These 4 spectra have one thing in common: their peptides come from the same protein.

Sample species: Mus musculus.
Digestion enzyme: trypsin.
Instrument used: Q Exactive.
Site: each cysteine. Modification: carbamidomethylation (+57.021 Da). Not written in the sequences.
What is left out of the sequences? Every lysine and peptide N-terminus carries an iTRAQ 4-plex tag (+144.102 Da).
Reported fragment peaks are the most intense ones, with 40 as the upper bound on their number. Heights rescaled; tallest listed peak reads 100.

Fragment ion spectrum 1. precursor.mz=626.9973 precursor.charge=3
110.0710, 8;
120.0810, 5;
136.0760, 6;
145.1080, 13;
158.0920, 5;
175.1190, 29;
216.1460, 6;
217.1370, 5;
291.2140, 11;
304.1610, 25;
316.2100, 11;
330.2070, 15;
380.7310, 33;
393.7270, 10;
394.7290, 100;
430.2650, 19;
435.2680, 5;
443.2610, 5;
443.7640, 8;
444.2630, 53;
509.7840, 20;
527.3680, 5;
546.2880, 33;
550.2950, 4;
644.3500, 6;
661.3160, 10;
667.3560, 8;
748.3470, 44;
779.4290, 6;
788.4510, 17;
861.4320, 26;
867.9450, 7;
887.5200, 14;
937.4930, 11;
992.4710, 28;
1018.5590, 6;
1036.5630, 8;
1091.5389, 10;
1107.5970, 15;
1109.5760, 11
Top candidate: NKQEVMISDLEER
Est. probability: 99%
Lower-ranked matches: none
Annotation:
| m/z | ion |
|---|---|
| 394.73 | b4++ |
| 444.26 | b5++ |
| 748.35 | y6 |
| 546.29 | y4 |
| 175.12 | y1 |
| 992.47 | y8 |
| 861.43 | y7 |
| 304.16 | y2 |
| 509.78 | b6++ |
| 788.45 | b4 |
| 330.21 | b3++ |
| 887.52 | b5 |
| 145.11 | intact tag |
| 661.32 | y5 |
| 1091.54 | y9 |
| 667.36 | b9++ |
| 1018.56 | b6 |
| 158.09 | y1-NH3 |

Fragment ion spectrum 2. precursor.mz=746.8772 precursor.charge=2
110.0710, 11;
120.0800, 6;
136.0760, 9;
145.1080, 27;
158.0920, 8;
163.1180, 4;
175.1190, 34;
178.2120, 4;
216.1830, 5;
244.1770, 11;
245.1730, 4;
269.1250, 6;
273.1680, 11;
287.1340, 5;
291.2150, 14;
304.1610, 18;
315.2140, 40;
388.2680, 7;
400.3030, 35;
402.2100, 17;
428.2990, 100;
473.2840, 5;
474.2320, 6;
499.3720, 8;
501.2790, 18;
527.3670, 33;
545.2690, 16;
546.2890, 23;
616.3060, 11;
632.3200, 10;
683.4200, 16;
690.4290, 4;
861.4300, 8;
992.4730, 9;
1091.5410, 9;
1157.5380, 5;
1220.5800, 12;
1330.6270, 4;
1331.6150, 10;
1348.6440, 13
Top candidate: QEVMISDLEER
Est. probability: 99%
Lower-ranked matches: none
Annotation:
| m/z | ion |
|---|---|
| 175.12 | y1 |
| 145.11 | intact tag |
| 546.29 | y4 |
| 501.28 | b3 |
| 304.16 | y2 |
| 402.21 | b2 |
| 1220.58 | y10 |
| 273.17 | b1 |
| 632.32 | b4 |
| 1091.54 | y9 |
| 992.47 | y8 |
| 861.43 | y7 |
| 158.09 | y1-NH3 |
| 287.13 | y2-NH3 |
| 473.28 | a3 |
| 245.17 | a1 |

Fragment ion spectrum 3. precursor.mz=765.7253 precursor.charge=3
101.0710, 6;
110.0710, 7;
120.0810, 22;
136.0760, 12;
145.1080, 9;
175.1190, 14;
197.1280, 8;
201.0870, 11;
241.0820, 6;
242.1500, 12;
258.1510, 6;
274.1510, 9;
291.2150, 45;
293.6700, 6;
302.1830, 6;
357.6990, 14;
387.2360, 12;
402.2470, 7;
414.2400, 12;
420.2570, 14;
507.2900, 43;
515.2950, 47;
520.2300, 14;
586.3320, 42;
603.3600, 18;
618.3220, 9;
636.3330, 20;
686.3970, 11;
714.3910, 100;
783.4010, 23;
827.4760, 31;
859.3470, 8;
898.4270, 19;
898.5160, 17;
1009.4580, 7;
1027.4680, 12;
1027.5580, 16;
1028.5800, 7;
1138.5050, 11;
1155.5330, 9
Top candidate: ELQAQIAELQEDFESEK
Est. probability: 99%
Lower-ranked matches: none
Annotation:
| m/z | ion |
|---|---|
| 714.39 | b5 |
| 515.30 | b3 |
| 291.22 | y1 |
| 507.29 | y3 |
| 586.33 | b4 |
| 827.48 | b6 |
| 783.40 | y5 |
| 120.08 | imm. F |
| 636.33 | y4 |
| 898.43 | y6 |
| 898.52 | b7 |
| 1027.56 | b8 |
| 420.26 | y2 |
| 387.24 | b2 |
| 1027.47 | y7 |
| 242.15 | internal LQ |
| 201.09 | internal AE |
| 686.40 | a5 |
| 1138.51 | y8-NH3 |
| 145.11 | intact tag |
| 274.15 | b1 |
| 618.32 | y4-H2O |
| 1155.53 | y8 |
| 1009.46 | y7-H2O |
| 402.25 | y2-H2O |
| 101.07 | imm. Q |

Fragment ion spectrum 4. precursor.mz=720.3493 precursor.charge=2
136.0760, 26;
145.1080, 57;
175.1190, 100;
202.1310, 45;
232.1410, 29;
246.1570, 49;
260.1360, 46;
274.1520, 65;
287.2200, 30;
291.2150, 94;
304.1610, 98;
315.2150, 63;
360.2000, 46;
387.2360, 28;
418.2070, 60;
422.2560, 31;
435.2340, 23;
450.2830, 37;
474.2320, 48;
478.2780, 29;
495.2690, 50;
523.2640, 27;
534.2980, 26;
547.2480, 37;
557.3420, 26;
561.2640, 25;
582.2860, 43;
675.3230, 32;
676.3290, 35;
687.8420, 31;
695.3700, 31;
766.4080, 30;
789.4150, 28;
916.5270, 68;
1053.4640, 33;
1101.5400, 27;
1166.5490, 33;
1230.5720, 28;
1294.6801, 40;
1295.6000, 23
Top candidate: EIFMQVEDER
Est. probability: 99%
Lower-ranked matches: none
Annotation:
| m/z | ion |
|---|---|
| 175.12 | y1 |
| 304.16 | y2 |
| 274.15 | b1 |
| 145.11 | intact tag |
| 246.16 | a1 |
| 1053.46 | y8 |
| 1166.55 | y9 |
| 387.24 | b2 |
| 534.30 | b3 |

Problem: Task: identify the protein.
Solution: Myosin-10 (Myh10, Q61879).